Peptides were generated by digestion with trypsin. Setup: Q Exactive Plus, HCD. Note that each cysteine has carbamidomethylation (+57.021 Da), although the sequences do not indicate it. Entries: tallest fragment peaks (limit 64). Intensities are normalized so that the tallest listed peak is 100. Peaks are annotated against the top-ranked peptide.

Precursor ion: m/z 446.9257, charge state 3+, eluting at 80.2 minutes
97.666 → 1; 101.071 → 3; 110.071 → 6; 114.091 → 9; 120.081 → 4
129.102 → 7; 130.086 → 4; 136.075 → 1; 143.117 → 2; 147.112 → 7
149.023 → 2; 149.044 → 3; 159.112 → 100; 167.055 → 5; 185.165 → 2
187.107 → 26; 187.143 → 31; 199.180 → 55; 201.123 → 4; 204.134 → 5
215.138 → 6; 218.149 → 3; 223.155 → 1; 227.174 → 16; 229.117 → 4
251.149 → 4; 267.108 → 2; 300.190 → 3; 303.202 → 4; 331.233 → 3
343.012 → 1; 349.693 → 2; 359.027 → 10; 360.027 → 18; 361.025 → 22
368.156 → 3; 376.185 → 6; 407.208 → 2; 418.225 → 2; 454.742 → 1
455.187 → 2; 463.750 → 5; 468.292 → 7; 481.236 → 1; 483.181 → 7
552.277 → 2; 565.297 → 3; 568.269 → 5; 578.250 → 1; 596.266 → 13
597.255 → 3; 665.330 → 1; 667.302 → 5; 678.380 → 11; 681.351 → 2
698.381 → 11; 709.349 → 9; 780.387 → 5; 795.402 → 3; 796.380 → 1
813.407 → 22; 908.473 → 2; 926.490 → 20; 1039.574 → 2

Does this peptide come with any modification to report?
No, none.

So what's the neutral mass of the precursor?
Result 1337.755 Da; calc: (m/z − 1.00728) × 3.

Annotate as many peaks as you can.
110.07 (imm(H)), 129.10 (y1-H2O), 130.09 (y1-NH3), 147.11 (y1), 159.11 (a2), 187.11 (b2), 199.18 (internal LI-CO), 201.12 (y2-NH3), 218.15 (y2), 223.16 (internal HL-CO), 227.17 (internal LI), 229.12 (internal ID), 251.15 (internal HL), 267.11 (internal EH), 300.19 (b3), 331.23 (y3), 349.69 (y6²⁺), 368.16 (internal TEH), 407.21 (y7²⁺), 454.74 (y8-H2O²⁺), 463.75 (y8²⁺), 468.29 (y4), 481.24 (internal TEHL), 483.18 (internal DTEH), 681.35 (y6-NH3), 698.38 (y6), 795.40 (y7-H2O), 796.38 (y7-NH3), 813.41 (y7), 908.47 (y8-H2O), 926.49 (y8), 1039.57 (y9)

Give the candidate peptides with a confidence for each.
SVLIIDTEHLAK
Posterior probability: 0.99

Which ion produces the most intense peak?
m/z 159.112 is a2: the first 2 residues (SV), charge 1+, minus CO.

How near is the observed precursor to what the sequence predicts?
Against the calculated m/z of 446.9258, the error is -0.1 ppm.

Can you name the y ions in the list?
y1, y2, y3, y4, y6, y7, y8 and y9.

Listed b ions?
b2 and b3.